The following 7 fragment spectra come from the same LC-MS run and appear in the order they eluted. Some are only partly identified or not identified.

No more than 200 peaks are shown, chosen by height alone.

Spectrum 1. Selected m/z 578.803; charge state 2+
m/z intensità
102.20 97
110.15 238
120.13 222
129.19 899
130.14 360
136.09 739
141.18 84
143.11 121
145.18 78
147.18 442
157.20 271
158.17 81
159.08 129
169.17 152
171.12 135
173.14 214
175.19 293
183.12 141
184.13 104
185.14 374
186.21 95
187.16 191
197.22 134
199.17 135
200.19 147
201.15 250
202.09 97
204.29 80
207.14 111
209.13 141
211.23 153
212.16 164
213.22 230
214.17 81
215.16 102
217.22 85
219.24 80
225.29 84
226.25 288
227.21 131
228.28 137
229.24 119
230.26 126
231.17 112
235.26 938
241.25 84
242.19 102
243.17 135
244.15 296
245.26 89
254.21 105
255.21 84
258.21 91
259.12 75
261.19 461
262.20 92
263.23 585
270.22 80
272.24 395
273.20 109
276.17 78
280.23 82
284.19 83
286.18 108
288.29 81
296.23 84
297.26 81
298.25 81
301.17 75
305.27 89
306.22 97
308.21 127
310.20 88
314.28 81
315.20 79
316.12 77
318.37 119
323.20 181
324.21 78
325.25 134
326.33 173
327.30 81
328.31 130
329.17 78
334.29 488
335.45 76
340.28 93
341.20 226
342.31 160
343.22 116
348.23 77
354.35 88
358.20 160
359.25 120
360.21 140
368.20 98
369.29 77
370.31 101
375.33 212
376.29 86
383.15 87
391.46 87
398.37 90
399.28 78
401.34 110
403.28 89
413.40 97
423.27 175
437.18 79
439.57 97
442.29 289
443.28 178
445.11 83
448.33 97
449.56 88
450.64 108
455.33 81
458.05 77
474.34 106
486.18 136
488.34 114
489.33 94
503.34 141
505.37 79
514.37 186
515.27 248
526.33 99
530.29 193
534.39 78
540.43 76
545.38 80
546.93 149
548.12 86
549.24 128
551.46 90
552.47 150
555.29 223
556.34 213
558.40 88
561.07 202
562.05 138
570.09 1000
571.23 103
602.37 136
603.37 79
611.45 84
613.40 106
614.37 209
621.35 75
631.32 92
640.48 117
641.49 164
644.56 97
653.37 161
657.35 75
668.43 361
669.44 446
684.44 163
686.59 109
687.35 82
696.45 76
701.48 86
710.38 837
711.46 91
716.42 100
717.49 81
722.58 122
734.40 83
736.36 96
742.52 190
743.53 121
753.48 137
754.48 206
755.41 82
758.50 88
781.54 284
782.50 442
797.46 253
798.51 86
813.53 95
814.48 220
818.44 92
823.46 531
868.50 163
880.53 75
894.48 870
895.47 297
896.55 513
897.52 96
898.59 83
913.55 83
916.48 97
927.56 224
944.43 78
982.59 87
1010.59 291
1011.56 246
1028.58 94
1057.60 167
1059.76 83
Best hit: VYALGTETFR - very high
PTMs: none
Intensity explained: 24%
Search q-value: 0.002
Order taken from the database: T6-E7, T8-F9
Peak annotations:
- immonium F, 120.13
- immonium Y, 136.09
- y1-H2O, 157.20
- y1, 175.19
- a2, 235.26
- b2, 263.23
- a3, 306.22
- b3, 334.29
- y3, 423.27
- y4-H2O, 534.39
- prec-H2O^2, 570.09
- y5, 653.37
- y6, 710.38
- y6 isotope, 711.46
- b7-H2O, 716.42
- b7, 734.40
- y7, 823.46
- y8, 894.48
- y8 isotope, 895.47
- b9, 982.59
- y9, 1057.60

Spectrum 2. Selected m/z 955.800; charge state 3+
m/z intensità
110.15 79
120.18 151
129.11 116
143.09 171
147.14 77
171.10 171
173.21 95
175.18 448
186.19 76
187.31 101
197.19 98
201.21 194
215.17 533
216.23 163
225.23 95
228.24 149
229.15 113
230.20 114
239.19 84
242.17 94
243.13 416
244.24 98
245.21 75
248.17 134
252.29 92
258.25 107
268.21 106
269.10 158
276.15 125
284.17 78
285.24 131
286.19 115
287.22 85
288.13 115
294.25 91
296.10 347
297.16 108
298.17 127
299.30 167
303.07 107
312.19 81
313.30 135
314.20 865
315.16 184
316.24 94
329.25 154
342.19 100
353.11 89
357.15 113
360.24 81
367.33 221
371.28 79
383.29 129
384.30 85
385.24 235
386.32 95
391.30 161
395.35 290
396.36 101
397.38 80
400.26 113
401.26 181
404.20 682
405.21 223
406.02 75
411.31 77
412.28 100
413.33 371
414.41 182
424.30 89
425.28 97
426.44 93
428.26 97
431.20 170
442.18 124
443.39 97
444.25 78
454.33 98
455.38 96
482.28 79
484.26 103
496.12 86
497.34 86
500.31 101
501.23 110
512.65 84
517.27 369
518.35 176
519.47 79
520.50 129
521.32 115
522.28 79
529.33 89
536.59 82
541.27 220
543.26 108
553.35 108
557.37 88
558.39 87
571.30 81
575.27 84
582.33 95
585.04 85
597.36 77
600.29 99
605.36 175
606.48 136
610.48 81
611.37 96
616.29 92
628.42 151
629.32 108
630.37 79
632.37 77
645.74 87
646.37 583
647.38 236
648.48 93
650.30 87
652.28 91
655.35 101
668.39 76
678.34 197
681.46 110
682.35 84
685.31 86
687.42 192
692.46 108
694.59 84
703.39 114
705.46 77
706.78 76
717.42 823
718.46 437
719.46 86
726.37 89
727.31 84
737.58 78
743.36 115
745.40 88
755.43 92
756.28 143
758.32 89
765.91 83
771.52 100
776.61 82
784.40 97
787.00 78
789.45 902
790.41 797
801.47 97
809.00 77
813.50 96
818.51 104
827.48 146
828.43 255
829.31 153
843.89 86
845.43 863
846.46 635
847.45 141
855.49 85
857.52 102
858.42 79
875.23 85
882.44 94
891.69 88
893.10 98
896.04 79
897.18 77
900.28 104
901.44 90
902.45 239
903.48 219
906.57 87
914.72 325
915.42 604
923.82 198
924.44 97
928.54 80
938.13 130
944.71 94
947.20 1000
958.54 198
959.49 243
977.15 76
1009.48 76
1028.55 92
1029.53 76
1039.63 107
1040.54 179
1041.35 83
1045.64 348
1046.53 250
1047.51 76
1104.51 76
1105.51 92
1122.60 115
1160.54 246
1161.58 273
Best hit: no peptide assigned

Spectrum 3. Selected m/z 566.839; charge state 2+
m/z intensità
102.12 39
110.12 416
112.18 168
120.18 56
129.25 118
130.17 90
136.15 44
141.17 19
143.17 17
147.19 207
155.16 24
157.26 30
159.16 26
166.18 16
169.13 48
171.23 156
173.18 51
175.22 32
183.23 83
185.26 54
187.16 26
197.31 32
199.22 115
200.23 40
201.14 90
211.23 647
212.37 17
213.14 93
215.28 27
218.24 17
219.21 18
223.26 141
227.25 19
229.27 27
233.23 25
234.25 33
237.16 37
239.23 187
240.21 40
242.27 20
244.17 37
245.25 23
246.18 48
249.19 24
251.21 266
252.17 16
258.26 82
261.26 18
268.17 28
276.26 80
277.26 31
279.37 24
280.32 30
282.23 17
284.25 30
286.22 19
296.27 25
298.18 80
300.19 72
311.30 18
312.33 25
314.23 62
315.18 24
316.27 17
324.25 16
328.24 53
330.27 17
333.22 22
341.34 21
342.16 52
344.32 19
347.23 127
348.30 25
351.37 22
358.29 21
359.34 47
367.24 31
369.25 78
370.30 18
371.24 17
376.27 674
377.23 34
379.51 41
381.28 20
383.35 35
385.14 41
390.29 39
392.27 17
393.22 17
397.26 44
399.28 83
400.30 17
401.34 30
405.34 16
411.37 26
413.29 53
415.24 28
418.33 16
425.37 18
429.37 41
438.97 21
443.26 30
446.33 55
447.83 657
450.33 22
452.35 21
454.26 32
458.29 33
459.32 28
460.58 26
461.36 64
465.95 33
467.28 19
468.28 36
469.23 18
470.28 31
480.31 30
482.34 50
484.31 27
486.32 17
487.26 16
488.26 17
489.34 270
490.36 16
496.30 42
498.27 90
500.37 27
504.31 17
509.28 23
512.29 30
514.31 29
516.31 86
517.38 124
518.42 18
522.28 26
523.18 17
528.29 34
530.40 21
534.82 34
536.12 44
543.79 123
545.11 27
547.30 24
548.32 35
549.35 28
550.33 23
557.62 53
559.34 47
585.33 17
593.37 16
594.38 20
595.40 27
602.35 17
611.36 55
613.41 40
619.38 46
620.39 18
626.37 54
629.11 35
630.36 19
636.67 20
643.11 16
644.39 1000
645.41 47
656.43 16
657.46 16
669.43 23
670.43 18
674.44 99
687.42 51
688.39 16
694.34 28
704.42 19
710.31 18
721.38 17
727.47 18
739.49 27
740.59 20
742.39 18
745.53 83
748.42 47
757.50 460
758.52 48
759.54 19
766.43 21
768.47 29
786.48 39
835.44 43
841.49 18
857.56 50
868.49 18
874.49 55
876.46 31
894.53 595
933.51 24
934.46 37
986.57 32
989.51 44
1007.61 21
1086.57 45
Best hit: VIYLPAVTEK - very low; QFVKIGDVVK - very low; QFAVGLLTGVK - very low
Peak annotations, taking the likeliest candidate:
- immonium Y, 136.15
- y1, 147.19
- a2, 185.26
- b2, 213.14
- y2-H2O, 258.26
- y2, 276.26
- b3-H2O, 358.29
- b3, 376.27
- y4-H2O, 458.29
- a4, 461.36
- b4, 489.34
- b4 isotope, 490.36
- y9^2, 517.38
- y5, 547.30
- y6-H2O, 626.37
- y6, 644.39
- y6 isotope, 645.41
- y7, 757.50
- y7 isotope, 758.52
- b8, 857.56
- b9, 986.57

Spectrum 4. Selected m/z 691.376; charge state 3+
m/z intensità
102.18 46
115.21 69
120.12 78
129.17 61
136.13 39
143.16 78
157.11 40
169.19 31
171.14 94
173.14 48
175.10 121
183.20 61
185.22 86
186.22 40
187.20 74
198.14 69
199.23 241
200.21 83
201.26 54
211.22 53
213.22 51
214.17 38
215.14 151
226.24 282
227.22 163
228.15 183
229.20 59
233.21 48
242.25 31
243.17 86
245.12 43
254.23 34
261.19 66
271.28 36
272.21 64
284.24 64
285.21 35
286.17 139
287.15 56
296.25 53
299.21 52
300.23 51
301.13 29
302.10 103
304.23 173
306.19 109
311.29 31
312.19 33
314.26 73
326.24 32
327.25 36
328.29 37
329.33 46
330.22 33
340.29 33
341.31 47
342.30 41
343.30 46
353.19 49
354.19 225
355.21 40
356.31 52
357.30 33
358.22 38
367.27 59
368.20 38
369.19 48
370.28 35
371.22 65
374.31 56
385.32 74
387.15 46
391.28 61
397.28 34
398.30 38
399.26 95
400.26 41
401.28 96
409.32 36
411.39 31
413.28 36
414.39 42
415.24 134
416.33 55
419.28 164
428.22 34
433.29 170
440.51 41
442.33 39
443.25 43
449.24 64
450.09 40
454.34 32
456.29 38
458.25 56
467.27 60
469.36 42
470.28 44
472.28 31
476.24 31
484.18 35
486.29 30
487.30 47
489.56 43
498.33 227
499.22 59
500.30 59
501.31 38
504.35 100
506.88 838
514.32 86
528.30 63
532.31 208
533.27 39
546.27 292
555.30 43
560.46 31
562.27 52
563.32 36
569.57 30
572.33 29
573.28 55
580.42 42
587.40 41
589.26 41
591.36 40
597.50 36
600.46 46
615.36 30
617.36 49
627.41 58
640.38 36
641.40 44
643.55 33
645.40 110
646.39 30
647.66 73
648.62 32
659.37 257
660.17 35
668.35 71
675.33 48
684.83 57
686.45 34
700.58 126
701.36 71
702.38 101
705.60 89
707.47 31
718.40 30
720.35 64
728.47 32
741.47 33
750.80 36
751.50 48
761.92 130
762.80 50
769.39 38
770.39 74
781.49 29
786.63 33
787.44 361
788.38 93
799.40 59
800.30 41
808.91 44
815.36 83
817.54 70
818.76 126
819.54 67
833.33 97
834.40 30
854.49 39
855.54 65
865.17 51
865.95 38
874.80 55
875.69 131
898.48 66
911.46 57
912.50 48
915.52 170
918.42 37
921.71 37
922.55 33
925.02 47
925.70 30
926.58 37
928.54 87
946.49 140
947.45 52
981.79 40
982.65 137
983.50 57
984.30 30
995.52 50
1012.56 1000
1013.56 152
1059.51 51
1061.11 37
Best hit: unidentified

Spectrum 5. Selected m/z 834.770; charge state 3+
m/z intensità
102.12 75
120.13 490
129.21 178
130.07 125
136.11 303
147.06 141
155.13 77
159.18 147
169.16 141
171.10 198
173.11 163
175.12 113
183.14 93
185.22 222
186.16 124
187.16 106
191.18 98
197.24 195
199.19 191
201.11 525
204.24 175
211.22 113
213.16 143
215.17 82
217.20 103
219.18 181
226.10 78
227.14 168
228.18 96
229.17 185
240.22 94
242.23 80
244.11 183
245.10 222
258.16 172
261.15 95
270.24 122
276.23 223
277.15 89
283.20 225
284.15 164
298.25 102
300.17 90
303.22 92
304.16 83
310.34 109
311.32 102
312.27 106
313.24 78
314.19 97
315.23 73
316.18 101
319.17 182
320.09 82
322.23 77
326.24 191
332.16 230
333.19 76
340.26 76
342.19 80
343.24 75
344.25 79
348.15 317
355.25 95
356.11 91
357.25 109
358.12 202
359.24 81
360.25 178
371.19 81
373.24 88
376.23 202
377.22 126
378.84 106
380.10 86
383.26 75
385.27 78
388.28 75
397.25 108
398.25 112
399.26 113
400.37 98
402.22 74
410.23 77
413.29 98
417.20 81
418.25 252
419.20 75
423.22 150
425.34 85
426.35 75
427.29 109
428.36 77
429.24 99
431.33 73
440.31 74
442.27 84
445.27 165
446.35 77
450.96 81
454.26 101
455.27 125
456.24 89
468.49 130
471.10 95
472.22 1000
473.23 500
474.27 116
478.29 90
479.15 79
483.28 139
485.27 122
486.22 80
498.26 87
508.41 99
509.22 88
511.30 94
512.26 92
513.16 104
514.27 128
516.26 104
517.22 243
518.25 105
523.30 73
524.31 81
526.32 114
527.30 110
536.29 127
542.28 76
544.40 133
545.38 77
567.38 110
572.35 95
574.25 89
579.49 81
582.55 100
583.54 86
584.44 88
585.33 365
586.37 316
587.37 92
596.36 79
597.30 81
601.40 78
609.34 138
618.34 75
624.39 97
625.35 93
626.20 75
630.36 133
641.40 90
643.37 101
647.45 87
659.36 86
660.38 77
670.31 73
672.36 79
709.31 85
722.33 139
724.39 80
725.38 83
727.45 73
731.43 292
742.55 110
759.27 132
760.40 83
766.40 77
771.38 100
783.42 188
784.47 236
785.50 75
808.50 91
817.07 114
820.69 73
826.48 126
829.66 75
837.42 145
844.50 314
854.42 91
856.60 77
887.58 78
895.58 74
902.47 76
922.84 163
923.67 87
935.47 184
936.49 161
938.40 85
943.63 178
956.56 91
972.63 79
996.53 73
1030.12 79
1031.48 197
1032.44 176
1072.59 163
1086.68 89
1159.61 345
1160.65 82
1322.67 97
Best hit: no reliable match

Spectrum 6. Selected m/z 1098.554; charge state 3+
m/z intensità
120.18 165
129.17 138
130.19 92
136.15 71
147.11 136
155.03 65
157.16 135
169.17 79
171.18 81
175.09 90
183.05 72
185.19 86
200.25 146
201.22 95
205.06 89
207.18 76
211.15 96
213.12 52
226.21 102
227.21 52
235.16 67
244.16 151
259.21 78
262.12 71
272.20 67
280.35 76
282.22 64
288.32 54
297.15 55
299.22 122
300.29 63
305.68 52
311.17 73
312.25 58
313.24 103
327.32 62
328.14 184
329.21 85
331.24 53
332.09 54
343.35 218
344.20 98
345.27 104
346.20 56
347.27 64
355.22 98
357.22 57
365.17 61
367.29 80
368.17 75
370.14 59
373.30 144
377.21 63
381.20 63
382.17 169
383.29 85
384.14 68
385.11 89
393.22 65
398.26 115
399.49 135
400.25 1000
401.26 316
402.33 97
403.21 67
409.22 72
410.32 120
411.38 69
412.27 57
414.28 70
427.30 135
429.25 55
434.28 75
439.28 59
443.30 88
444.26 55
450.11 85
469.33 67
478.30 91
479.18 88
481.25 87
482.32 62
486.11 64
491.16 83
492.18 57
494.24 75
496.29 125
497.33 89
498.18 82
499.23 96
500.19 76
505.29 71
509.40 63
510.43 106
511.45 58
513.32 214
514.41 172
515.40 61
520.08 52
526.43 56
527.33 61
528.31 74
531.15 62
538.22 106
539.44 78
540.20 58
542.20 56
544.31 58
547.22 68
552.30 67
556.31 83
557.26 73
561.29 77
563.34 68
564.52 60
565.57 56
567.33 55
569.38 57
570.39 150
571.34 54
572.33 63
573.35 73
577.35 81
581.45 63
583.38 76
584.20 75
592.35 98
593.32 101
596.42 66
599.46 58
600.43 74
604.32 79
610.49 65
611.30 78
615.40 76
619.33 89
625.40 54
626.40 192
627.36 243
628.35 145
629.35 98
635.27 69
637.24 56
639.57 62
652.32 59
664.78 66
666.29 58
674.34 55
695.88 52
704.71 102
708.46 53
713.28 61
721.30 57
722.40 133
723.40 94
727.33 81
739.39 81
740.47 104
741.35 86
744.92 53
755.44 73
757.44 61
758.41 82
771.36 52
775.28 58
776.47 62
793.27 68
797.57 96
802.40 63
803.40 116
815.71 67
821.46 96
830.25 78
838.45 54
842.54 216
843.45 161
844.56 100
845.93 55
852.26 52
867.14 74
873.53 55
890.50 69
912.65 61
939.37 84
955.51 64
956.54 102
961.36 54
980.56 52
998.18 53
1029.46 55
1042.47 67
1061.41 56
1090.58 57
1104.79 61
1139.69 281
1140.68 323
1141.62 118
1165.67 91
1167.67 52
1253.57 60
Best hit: unidentified

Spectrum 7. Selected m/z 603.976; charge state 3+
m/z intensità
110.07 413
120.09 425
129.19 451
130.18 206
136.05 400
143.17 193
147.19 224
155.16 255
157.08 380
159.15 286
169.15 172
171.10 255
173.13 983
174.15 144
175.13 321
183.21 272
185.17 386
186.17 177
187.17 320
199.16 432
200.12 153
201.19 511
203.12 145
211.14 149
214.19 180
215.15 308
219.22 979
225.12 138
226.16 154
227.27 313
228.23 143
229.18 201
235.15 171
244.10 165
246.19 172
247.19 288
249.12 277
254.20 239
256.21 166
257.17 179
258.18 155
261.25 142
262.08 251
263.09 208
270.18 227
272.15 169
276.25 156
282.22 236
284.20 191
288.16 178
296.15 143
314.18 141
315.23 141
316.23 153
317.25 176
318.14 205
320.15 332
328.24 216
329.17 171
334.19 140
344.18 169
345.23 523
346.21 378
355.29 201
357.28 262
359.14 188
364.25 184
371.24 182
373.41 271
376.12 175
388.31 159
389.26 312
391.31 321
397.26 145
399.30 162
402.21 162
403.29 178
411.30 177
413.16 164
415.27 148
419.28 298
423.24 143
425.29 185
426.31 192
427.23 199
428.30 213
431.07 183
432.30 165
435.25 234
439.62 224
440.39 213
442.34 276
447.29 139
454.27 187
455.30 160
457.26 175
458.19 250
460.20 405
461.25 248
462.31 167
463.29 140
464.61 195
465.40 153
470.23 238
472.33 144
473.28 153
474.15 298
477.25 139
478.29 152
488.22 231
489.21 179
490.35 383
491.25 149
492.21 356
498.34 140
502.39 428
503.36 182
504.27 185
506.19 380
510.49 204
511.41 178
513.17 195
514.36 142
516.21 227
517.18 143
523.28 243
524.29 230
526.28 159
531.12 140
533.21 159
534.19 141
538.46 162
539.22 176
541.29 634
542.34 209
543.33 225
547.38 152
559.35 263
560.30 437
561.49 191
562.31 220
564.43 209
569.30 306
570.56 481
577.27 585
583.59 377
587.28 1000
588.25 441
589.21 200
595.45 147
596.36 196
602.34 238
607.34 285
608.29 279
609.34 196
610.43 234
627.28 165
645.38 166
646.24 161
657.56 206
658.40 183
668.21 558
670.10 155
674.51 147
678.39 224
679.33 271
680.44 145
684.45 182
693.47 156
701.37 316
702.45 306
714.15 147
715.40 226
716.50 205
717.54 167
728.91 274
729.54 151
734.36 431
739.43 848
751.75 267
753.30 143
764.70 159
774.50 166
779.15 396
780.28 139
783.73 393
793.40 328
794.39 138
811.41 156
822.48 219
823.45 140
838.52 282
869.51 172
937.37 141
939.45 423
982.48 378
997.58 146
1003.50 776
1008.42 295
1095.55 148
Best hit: unidentified

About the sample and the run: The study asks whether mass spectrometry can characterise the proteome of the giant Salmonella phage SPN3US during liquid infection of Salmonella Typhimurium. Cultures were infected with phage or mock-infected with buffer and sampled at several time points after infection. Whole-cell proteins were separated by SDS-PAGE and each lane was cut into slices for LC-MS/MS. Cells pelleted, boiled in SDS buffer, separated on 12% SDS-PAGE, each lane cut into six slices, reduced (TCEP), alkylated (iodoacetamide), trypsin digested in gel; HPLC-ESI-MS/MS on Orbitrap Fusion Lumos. Conditions of this sample: organism: Salmonella enterica serovar Typhimurium; material: cells; medium: M9CA medium with glucose. The digesting enzyme was trypsin. Acquired on Orbitrap Fusion Lumos. The fragment scans are low resolution (about ±0.5 m/z).